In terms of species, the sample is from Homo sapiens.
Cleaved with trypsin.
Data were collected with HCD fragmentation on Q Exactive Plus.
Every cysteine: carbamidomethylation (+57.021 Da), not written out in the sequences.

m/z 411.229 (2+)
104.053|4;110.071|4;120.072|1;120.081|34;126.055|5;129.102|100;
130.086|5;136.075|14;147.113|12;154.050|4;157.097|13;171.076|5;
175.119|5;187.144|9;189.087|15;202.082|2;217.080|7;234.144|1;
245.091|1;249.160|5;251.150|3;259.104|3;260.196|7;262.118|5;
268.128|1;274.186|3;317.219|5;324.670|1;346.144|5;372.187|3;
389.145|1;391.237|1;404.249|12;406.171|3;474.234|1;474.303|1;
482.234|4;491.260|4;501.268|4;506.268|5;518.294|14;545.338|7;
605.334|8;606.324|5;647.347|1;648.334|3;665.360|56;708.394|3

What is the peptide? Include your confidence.
1. GVFNSGLK (99%)

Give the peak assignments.
147.113 y1; 260.196 y2; 317.219 y3; 404.249 y4; 518.294 y5; 665.360 y6; 157.097 b2; 130.086 y1-NH3; 501.268 y5-NH3; 647.347 y6-H2O; 648.334 y6-NH3; 324.670 y6-NH3++; 129.102 a2; 202.082 internal NS; 259.104 internal NSG; 262.118 internal FN; 372.187 internal NSGL; 406.171 internal FNSG; 120.081 Imm-F

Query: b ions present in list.
b2.

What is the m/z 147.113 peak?
m/z 147.113 is y1: the last residue (K), charge 1+.